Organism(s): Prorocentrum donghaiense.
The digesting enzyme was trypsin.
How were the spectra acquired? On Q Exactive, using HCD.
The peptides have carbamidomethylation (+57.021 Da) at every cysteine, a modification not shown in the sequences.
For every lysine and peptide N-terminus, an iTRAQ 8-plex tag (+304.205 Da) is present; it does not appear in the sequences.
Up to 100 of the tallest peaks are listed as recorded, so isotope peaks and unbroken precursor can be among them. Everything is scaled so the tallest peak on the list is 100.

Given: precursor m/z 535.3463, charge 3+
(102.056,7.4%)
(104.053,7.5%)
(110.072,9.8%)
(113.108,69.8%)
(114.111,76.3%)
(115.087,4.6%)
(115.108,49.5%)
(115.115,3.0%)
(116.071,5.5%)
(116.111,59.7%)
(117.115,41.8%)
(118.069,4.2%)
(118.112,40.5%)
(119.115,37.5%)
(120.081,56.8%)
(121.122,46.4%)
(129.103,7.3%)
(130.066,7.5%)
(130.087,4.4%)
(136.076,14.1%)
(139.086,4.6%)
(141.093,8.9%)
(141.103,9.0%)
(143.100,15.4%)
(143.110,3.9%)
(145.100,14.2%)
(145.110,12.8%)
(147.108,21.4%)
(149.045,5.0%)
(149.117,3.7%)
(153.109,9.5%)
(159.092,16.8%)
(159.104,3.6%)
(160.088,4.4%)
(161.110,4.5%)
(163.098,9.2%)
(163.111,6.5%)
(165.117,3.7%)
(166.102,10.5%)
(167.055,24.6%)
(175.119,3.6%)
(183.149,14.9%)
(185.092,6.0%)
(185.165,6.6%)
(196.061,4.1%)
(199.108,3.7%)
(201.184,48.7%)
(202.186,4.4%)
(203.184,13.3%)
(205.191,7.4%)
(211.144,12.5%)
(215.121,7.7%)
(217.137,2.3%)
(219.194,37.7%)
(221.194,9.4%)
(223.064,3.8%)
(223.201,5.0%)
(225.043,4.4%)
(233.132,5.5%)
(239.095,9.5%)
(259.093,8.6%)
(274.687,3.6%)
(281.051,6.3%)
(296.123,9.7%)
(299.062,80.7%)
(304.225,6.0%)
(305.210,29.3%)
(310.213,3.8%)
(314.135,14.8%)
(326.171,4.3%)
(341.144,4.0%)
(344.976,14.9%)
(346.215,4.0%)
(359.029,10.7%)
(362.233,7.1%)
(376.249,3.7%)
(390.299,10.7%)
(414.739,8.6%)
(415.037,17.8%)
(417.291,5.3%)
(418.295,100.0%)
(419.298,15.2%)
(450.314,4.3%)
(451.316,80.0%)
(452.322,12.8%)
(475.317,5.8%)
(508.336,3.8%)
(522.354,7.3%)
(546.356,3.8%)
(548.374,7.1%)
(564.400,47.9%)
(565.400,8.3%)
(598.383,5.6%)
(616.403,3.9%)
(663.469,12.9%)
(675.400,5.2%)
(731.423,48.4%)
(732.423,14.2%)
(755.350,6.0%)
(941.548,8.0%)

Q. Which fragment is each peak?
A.
y1 451.316
y2 564.400
y3 663.469
b1 418.295
b3 616.403
b4 731.423
b6 941.548
b3-H2O 598.383
a1 390.299
internal-PTD-H2O 296.123
internal-PLV 310.213
internal-PTD 314.135
internal-DPL 326.171
whole tag 305.210
tag reporter 113.108
tag reporter 114.111
tag reporter 115.108
tag reporter 115.115
tag reporter 116.111
tag reporter 117.115
tag reporter 118.112
tag reporter 119.115
tag reporter 121.122
b1 isotope 419.298
y1 isotope 452.322
y2 isotope 565.400
b4 isotope 732.423

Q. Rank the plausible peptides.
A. LPTDPLVLK
Assignment confidence: firm

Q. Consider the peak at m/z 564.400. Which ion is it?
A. m/z 564.400, ion y2, the last 2 residues (LK), charge 1+.

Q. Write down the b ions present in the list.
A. b1, b3, b4 and b6.